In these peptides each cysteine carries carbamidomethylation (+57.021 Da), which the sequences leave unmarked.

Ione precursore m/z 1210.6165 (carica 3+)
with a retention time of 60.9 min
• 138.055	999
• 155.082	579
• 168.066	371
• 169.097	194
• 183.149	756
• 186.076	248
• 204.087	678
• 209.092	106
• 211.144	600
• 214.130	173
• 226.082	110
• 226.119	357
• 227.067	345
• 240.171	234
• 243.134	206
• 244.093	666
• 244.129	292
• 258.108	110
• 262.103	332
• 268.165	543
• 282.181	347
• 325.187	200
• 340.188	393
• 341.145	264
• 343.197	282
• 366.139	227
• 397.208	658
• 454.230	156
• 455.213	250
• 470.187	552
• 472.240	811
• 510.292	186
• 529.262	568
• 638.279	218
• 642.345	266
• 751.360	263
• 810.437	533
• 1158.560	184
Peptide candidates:
  DKVSSFFSTLKEESQDKPLALPDQEPALGPLEN [0.60]
  something unlisted [0.40]
Assigned peaks: y4 472.240, y2-H2O 244.093, int(ALPD) 397.208, y5 529.262, int(PDQE) 470.187, int(LGP) 268.165, y8 810.437, int(PLE) 340.188, b2-H2O 226.119, int(PLA) 282.181, y2 262.103, b2 244.129, b3 343.197, y6 642.345, int(PDQ) 341.145, y4-NH3 455.213, int(PDQEPA) 638.279, b3-H2O 325.187, y4-H2O 454.230

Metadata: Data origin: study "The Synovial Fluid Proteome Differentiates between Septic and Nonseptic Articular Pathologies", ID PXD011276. In terms of species, the sample is from Equus caballus. Recorded for this sample: material: synovial fluid; health: osteochondrosis; extract: ProteoMiner low-abundance protein enrichment, on-bead tryptic digest. The peptides come from proteins digested with trypsin. The mass spectrometer used for acquisition was Q Exactive.